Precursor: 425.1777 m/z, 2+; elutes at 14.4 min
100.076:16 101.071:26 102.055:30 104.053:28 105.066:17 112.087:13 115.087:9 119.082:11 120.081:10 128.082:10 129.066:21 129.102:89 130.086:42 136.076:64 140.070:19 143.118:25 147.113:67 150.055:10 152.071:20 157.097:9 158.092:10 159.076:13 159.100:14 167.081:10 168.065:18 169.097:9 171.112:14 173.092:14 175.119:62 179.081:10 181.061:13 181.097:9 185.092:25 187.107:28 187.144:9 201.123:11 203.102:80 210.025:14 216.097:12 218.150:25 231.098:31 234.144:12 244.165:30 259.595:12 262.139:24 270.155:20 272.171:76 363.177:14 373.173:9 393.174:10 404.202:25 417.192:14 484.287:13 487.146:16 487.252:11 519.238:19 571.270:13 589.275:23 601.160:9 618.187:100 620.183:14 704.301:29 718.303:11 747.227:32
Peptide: MM[Oxidation]YSSSK
Chance of being right: 75%
Runners-up: M[Oxidation]MYSSSK (25%)
Localization is not certain.
Neutral mass: 848.341 Da
Matched peaks (best match): 147.113 is y1, 234.144 is y2, 571.270 is y5, 718.303 is y6, 129.102 is y1-H2O, 130.086 is y1-NH3, 104.053 is immonium M, 136.076 is immonium Y

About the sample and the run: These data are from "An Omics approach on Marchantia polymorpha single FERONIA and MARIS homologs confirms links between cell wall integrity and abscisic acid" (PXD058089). The sample comes from Marchantia polymorpha. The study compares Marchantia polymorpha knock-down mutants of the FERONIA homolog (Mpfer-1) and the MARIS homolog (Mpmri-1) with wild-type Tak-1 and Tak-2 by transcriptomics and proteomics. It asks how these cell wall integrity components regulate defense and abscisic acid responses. Experimental condition: run type: fraction series; material: thallus with rhizoids; pooled conditions: Tak-1, Tak-2, Mpfer-1, Mpmri-1; extract: strong cation exchange fractionation; fraction: SCX fraction 5. Proteolysis was carried out with trypsin. Instrument = Q Exactive Plus; fragmentation = HCD.